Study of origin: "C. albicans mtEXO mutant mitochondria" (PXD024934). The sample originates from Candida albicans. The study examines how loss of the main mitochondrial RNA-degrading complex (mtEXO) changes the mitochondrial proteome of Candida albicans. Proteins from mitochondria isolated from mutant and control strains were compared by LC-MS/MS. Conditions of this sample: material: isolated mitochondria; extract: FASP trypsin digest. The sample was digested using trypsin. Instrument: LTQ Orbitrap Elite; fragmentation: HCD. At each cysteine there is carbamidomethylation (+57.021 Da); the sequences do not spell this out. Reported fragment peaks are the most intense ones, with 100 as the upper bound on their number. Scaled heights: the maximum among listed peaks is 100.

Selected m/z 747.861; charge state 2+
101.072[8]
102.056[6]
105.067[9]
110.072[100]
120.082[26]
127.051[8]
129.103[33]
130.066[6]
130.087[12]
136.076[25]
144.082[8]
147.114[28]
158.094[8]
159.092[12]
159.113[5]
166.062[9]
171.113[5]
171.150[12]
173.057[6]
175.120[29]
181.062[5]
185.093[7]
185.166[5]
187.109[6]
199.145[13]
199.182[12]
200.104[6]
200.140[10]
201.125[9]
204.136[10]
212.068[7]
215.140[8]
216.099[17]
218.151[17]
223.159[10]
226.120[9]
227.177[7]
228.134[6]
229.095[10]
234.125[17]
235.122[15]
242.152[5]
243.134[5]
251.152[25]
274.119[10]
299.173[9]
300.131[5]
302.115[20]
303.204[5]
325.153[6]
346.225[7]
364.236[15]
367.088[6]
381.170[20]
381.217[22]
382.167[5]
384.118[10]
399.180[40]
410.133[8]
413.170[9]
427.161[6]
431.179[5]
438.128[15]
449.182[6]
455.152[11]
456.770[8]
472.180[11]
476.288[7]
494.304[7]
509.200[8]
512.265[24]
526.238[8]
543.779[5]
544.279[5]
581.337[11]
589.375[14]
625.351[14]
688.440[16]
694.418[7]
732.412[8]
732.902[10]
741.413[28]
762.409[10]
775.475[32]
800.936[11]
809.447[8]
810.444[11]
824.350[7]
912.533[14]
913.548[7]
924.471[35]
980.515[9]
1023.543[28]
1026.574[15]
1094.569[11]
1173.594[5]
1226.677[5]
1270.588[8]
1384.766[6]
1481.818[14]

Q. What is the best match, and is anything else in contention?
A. GDNNAVDDLSLYAK
Confidence: 0.99

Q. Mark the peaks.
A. 129.103 y1-H2O, 130.087 y1-NH3, 136.076 imm(Y), 147.114 y1, 173.057 b2, 200.140 y2-H2O, 201.125 y2-NH3, 218.151 y2, 300.131 internal NNA, 381.217 y3, 384.118 b4-NH3, 431.179 internal DDLS, 455.152 b5-NH3, 472.180 b5, 494.304 y4, 581.337 y5, 694.418 y6, 809.447 y7, 924.471 y8, 1023.543 y9, 1094.569 y10
Apparently also in the isolation window: NFHLIHPSASINHSVLSTLR [z=3] - 175.120 y1, 399.180 b3, 476.288 y4, 512.265 b4, 589.375 y5, 625.351 b5, 688.440 y6, 762.409 b6, 775.475 y7, 912.533 y8, 1026.574 y9, 1384.766 y13, 1481.818 y14